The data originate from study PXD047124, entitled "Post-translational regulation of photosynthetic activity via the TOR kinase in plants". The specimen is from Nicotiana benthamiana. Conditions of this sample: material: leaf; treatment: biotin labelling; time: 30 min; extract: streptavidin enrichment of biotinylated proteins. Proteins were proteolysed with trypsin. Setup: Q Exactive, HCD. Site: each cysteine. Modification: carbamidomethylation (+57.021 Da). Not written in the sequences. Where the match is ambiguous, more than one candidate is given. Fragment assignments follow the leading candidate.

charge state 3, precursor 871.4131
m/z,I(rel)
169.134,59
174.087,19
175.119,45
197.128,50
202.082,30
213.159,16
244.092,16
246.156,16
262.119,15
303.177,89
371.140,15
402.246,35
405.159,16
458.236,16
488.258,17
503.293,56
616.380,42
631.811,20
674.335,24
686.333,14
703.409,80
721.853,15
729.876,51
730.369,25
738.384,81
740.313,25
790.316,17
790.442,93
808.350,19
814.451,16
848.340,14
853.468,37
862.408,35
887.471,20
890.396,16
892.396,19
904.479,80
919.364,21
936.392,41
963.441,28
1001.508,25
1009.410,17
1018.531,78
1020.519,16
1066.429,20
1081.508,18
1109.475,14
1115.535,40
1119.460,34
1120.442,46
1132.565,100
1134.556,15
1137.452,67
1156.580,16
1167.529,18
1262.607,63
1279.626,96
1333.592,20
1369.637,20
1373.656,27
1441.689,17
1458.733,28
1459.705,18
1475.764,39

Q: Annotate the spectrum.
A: 175.12 -> y1, 246.16 -> y2, 303.18 -> y3, 402.25 -> y4, 503.29 -> y5, 616.38 -> y6, 703.41 -> y7, 790.44 -> y8, 904.48 -> y9, 1018.53 -> y10, 1132.57 -> y11, 1279.63 -> y12, 1475.76 -> y14, 738.38 -> y14(2+), 202.08 -> b2, 1009.41 -> b9, 1066.43 -> b10, 1137.45 -> b11, 1333.59 -> b13, 887.47 -> y9-17, 1001.51 -> y10-17, 1115.54 -> y11-17, 1262.61 -> y12-17, 631.81 -> y12-17(2+), 1458.73 -> y14-17, 729.88 -> y14-17(2+), 790.32 -> b7-18, 1119.46 -> b11-18, 1120.44 -> b11-17, 174.09 -> a2, 169.13 -> internal-PV-28, 197.13 -> internal-PV, 262.12 -> internal-FN, 405.16 -> internal-PFC, 458.24 -> internal-PVFN

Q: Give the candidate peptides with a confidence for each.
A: NSPFCTTNSGAPVFNNNSSLTVGAR
Match confidence: 99%

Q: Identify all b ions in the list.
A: b2, b9, b10, b11 and b13.